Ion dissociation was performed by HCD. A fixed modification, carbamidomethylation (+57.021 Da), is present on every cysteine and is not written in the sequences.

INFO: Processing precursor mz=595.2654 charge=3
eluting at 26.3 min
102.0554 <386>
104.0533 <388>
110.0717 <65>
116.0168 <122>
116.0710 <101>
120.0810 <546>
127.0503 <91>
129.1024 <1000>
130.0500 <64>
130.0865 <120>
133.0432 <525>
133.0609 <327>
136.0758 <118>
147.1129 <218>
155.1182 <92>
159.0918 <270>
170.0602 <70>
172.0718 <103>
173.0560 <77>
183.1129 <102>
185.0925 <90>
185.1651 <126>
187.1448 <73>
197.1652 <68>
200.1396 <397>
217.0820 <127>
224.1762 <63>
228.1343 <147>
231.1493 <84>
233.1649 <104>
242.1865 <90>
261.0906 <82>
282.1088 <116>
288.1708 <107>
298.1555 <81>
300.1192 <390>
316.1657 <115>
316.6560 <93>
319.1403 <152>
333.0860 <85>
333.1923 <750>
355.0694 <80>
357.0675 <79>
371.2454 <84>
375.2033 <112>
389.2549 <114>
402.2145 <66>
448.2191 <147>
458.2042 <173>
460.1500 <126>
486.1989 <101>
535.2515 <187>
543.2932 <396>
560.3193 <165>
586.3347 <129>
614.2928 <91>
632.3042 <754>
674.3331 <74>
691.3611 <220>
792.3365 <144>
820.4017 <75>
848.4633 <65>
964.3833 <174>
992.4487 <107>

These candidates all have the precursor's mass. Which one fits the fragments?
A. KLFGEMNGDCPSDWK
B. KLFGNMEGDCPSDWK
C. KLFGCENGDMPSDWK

Result: B, KLFGNMEGDCPSDWK.

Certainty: near certain
Identified fragments: 102.06 = imm. E | 104.05 = imm. M | 120.08 = imm. F | 129.10 = y1-H2O | 130.09 = y1-NH3 | 133.04 = imm. C(cam) | 147.11 = y1 | 159.09 = imm. W | 172.07 = internal GN | 173.06 = internal GD | 185.09 = internal PS | 224.18 = b2-H2O | 242.19 = b2 | 261.09 = internal ME | 282.11 = internal PSD-H2O | 300.12 = internal PSD | 316.17 = y2-NH3 | 316.66 = y5 2+ | 319.14 = internal FGN | 333.09 = internal GDC | 333.19 = y2 | 371.25 = b3-H2O | 389.25 = b3 | 448.22 = y3 | 460.15 = internal DCPS | 486.20 = internal PSDW | 535.25 = y4 | 543.29 = b5-NH3 | 560.32 = b5 | 614.29 = y5-H2O | 632.30 = y5 | 674.33 = b6-NH3 | 691.36 = b6 | 792.34 = y6 | 820.40 = b7 | 964.38 = y8 | 992.45 = b9